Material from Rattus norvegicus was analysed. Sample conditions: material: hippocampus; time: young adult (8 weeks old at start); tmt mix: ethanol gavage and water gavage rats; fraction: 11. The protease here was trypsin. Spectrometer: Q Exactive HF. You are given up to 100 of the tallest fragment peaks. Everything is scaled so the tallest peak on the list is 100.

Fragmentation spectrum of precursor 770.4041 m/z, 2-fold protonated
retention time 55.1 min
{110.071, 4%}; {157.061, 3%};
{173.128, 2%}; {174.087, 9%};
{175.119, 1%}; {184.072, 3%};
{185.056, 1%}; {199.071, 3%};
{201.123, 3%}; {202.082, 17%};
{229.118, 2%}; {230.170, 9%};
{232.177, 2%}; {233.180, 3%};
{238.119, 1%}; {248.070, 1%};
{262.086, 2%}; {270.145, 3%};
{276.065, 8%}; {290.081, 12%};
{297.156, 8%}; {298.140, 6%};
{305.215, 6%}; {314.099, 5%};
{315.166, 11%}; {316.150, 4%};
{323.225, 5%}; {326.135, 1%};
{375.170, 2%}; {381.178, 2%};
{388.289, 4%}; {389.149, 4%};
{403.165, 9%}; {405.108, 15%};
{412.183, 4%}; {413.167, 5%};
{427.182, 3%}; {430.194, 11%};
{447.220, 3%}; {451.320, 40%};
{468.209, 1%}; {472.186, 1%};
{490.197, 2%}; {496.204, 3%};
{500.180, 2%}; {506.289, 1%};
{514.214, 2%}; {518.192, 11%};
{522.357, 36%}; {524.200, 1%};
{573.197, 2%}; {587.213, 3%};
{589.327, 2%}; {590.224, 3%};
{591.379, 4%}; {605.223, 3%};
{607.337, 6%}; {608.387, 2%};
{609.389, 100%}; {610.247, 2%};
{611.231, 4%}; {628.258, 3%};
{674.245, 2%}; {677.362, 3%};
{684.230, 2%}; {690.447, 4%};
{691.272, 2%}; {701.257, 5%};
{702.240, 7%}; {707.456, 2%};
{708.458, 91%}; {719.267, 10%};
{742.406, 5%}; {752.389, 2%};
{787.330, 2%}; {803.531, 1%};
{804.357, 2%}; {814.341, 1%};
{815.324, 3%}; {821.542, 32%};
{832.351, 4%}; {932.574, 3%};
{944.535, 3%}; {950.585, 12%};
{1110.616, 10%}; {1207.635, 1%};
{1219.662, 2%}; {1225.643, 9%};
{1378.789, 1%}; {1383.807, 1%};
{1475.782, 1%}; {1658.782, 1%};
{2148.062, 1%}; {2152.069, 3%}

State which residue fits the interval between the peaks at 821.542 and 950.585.
Observed 129.043, residue mass 129.043, matched to glutamate (E).

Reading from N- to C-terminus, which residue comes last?
K, that is, lysine.

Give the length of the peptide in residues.
Its length is 11 residues.

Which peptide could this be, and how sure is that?
NSLDC(+57.02)EIVSAK(+304.21)
Estimated confidence: very high
Other possibilities: none close

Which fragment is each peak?
609.39 is y_3, 708.46 is y_4, 451.32 is y_1, 522.36 is y_2, 821.54 is y_5, 202.08 is b_2, 405.11 is int. DC(+57.02)E, 950.59 is y_6, 290.08 is int. C(+57.02)E, 430.19 is b_4, 315.17 is b_3, 518.19 is int. LDC(+57.02)E, 719.27 is b_6, 1110.62 is y_7, 1225.64 is y_8, 174.09 is a_2, 403.17 is int. C(+57.02)EI, 297.16 is b_3-H2O, 276.07 is int. DC(+57.02), 702.24 is b_6-NH3, 305.22 is cleaved tag, 298.14 is b_3-NH3, 413.17 is b_4-NH3, 701.26 is b_6-H2O, 316.15 is int. SLD, 591.38 is y_3-H2O, 412.18 is b_4-H2O, 690.45 is y_4-H2O, 832.35 is b_7, 389.15 is int. LDC(+57.02), 184.07 is b_2-H2O, 932.57 is y_6-H2O, 815.32 is b_7-NH3, 201.12 is int. SL, 590.22 is b_5, 573.20 is b_5-NH3, 804.36 is a_7, 262.09 is int. C(+57.02)E-CO, 173.13 is int. SL-CO, 229.12 is int. LD, 691.27 is a_6, 814.34 is b_7-H2O, 185.06 is b_2-NH3, 803.53 is y_5-H2O, 248.07 is int. DC(+57.02)-CO, 1207.64 is y_8-H2O

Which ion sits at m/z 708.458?
At m/z 708.458 the ion is y_4, which denotes the last 4 residues (VSAK), charge 1+.

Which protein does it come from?
Adenylyl cyclase-associated protein 1 (Cap1, Q08163), residues 422 to 432.

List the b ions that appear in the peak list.
b2, b3, b4, b5, b6 and b7.